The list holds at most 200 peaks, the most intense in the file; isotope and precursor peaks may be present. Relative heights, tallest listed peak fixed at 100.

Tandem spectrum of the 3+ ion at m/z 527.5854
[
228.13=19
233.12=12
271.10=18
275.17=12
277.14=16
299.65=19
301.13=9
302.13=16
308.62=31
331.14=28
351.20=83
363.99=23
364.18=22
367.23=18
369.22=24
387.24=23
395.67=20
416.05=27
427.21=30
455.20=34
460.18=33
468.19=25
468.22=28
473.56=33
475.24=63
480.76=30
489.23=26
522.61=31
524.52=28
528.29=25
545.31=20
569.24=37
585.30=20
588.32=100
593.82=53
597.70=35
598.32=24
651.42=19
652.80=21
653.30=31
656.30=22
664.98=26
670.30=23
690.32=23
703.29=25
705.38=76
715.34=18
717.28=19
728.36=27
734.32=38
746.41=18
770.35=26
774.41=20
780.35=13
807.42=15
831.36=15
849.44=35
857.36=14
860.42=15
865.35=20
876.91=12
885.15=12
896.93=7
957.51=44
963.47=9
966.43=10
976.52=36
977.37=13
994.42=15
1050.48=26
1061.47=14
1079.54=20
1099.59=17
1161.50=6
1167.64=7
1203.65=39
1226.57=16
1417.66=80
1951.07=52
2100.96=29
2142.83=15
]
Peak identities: 588.32 -> y4; 1417.66 -> y11; 475.24 -> y3; 849.44 -> y6; 455.20 -> b4; 233.12 -> a2; 963.47 -> y7
Ranked matches:
1. YPGHYNFNIYHR 0.98
Calculated mass: 1579.7320 Da | Precursor error: +1.5 ppm | Explained intensity: 16% | Bond coverage: 6 of 11 | Protein: Phagosome assembly factor 1 (Phaf1, Q922R1) | Measured neutral mass: 1579.734 Da | Order not fixed by the main ion series: P2-H4, F7-N8, Y10-R12

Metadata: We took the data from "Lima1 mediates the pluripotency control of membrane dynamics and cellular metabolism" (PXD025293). The sample is from Mus musculus. The study examines the role of Lima1 in mouse embryos and pluripotent stem cells, including its control by the naive pluripotency circuit and its function in membrane blebbing and mitochondrial energetics. This proteomics dataset identifies potential Lima1 interactors by proximity-dependent biotinylation followed by enrichment of biotinylated peptides. Sample details: treatment: proximity-dependent biotinylation of Lima1 interactors; extract: anti-biotin antibody enrichment of biotinylated peptides. For digestion, trypsin was used. Tandem mass spectra were obtained on timsTOF Pro. Fragment peaks have been charge-reduced to 1+ wherever their charge could be determined.